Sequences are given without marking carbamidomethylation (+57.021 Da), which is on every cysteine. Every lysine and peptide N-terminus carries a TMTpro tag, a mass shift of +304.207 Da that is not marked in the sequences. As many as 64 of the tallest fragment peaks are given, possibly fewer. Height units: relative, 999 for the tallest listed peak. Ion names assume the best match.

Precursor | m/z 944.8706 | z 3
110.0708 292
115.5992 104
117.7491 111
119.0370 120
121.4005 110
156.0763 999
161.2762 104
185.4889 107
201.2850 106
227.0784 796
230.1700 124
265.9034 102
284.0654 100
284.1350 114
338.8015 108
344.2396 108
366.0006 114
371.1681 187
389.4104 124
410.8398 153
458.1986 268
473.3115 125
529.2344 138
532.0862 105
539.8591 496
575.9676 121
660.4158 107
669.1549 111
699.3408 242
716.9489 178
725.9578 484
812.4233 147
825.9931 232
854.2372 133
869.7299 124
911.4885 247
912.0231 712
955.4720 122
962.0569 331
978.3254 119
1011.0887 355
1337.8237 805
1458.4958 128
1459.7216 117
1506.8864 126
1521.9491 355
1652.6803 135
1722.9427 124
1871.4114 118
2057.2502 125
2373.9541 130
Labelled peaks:
m/z 156.0763: y1
m/z 284.1350: y3
m/z 371.1681: y4
m/z 458.1986: y5
m/z 529.2344: y6
m/z 699.3408: y8
m/z 812.4233: y9
m/z 911.4885: y10
m/z 539.8591: b4++
m/z 1337.8237: b7
m/z 725.9578: b8++
m/z 1521.9491: b9
m/z 825.9931: b10++
m/z 912.0231: b12++
m/z 1011.0887: b14++
m/z 660.4158: b7-H2O++
m/z 716.9489: b8-H2O++
m/z 110.0708: imm. H
Match: KIIDGTTIAEGDVVLGLASSGAH (confidence 0.99)
Mass error: +0.4 ppm

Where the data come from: Digested with trypsin. Which instrument? Orbitrap Exploris 480. Fragment m/z values are singly charged equivalents where a charge could be assigned, and as recorded otherwise.